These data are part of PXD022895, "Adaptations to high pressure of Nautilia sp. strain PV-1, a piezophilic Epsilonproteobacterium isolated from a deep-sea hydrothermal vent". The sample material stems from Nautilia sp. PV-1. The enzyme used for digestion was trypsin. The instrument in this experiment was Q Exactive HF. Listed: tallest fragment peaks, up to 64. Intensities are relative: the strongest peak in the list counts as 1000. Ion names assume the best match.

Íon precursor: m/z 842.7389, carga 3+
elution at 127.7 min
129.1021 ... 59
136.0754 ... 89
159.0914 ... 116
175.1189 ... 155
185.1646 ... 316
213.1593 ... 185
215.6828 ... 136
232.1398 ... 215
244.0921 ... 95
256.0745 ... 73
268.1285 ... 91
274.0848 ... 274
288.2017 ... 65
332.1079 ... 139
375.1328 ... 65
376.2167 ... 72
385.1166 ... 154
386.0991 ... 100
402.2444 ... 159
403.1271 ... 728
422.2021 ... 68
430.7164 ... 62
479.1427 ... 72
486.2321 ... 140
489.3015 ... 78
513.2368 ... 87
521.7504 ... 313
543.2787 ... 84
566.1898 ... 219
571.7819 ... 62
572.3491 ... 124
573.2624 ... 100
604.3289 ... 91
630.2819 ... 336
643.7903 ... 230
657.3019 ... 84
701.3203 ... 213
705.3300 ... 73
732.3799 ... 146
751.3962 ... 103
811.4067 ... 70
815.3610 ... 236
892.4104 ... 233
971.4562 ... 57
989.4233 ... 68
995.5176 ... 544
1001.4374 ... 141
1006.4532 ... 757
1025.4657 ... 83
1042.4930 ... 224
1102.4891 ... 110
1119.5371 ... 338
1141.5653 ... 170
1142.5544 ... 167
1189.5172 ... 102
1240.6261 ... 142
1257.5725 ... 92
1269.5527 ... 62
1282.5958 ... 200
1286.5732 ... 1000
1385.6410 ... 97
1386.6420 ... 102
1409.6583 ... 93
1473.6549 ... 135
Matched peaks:
y1: 175.1189
y2: 232.1398
y5: 573.2624
y6: 630.2819
y7: 701.3203
y8: 815.3610
y9: 1001.4374
y10: 1102.4891
y11: 1189.5172
y12: 1286.5732
y12^2+: 643.7903
y13: 1385.6410
b5: 543.2787
b7^2+: 422.2021
b8: 971.4562
b8^2+: 486.2321
b9: 1042.4930
b9^2+: 521.7504
b10: 1141.5653
b11: 1240.6261
y12-NH3: 1269.5527
b9-NH3: 1025.4657
b9-NH3^2+: 513.2368
internal EN: 244.0921
internal PSTWNA: 657.3019
imm. W: 159.0914
y13 13C: 1386.6420
Call: N(+0.98)GKIENWQAVVPSTWNAGPEDGR
Match confidence: 0.85
Runners-up: another sequence or form (0.15)
Chemical formula: C110H164N32O37 | Calculated mass: 2525.1935 Da | Precursor error: +0.5 ppm | Backbone bonds with an ion: 15 of 22 | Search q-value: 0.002 | Source protein: Quinone-reactive Ni/Fe-hydrogenase large chain (NAMH_0575, B9L8N3) | Residues whose order the peaks leave open: N1-E5, N6-W7, P19-D21